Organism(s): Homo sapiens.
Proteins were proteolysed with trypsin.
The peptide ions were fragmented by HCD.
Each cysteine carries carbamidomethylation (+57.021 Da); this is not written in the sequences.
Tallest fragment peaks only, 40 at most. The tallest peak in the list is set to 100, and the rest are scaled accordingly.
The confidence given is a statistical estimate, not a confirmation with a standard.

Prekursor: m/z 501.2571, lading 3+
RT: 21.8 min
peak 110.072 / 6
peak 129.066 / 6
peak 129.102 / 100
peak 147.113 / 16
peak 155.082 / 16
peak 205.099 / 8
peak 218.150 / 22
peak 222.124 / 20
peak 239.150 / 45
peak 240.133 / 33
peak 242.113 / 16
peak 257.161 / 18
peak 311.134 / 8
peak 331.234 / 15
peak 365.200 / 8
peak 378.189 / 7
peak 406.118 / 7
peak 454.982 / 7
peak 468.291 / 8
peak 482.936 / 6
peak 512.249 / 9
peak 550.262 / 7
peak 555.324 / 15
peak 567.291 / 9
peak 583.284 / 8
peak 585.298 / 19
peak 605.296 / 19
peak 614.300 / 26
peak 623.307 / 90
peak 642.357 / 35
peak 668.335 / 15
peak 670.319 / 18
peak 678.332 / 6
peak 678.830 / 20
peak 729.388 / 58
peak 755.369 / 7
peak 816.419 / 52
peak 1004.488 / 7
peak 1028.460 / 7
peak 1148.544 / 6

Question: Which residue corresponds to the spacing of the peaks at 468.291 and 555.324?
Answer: The residue matching the gap of 87.033 is serine (S), residue mass 87.032.

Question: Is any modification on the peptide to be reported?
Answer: No, none to report.

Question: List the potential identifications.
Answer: KQPGSSTSSSSHLAK [99%]

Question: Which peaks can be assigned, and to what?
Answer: 110.072 (immonium H), 129.102 (y1-H2O), 147.113 (y1), 155.082 (int(PG)), 218.150 (y2), 239.150 (b2-H2O), 240.133 (b2-NH3), 242.113 (int(PGS)), 257.161 (b2), 331.234 (y3), 365.200 (y7^2), 378.189 (b8-H2O^2), 468.291 (y4), 555.324 (y5), 567.291 (b6-H2O), 585.298 (b6), 614.300 (y13-H2O^2), 623.307 (y13^2), 642.357 (y6), 668.335 (b7-H2O), 678.332 (b14^2), 678.830 (y14-NH3^2), 729.388 (y7), 755.369 (b8-H2O), 816.419 (y8), 1148.544 (y12)